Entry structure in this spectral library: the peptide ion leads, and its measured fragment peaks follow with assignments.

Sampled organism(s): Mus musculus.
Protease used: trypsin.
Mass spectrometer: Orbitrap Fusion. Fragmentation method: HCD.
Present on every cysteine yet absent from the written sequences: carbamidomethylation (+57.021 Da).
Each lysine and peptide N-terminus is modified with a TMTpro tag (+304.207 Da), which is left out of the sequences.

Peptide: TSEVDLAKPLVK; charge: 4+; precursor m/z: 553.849
102.055  107 imm. E / 104.053  43 / 120.081  75 / 136.076  179 / 149.543  44 / 149.552  61 / 149.563  143 / 149.573  87 /
149.582  61 / 149.591  29 / 173.056  31 / 173.499  46 / 175.119  47 / 183.113  38 / 183.149  236 internal PL-CO / 185.129  32 internal LA /
201.123  111 internal EV-CO / 211.144  156 internal PL / 215.103  103 internal VD / 229.119  107 internal EV / 230.171  92 / 233.181  78 / 282.182  33 / 288.204  36 /
304.212  33 / 305.215  503 whole tag / 310.212  33 internal PLV / 332.205  33 / 332.705  43 / 350.674  42 / 361.207  46 / 380.768  111 y4^2 /
387.285  54 / 388.289  523 / 390.302  30 / 405.315  33 / 406.263  85 b1 / 418.300  121 / 418.721  60 / 420.242  36 /
434.258  38 / 450.318  44 / 451.321  1000 y1 / 461.305  149 / 475.285  38 b2-H2O / 493.295  81 b2 / 504.348  203 internal AK / 517.370  105 /
532.346  40 / 533.327  227 / 549.345  32 parent-H2O^4 / 549.390  31 / 549.845  38 / 550.390  384 y2 / 562.354  30 / 564.409  34 /
566.349  77 / 579.382  67 / 594.346  69 a3 / 596.919  122 y5^2 / 603.287  31 / 604.328  56 b3-H2O / 614.385  69 / 617.433  48 internal LAK /
618.887  35 / 621.334  52 / 622.339  564 b3 / 630.454  62 / 632.438  58 y6^2 / 636.400  102 / 651.382  50 / 663.402  100 /
663.475  128 y3 / 664.367  138 / 676.386  84 / 682.908  52 / 700.339  155 / 712.936  55 / 717.928  32 b8-H2O^2 / 721.407  101 b4 /
726.431  46 / 726.933  263 b8^2 / 732.458  52 internal DLAK / 751.429  70 / 759.521  59 / 760.528  611 y4 / 765.415  49 / 776.413  99 /
789.476  30 / 793.411  270 / 831.527  34 / 832.529  50 / 835.433  89 / 836.434  913 b5 / 846.491  123 / 875.486  39 /
949.520  87 b6 / 1020.557  55 b7 / 1022.530  37 / 1037.583  40
Confidence: 0.99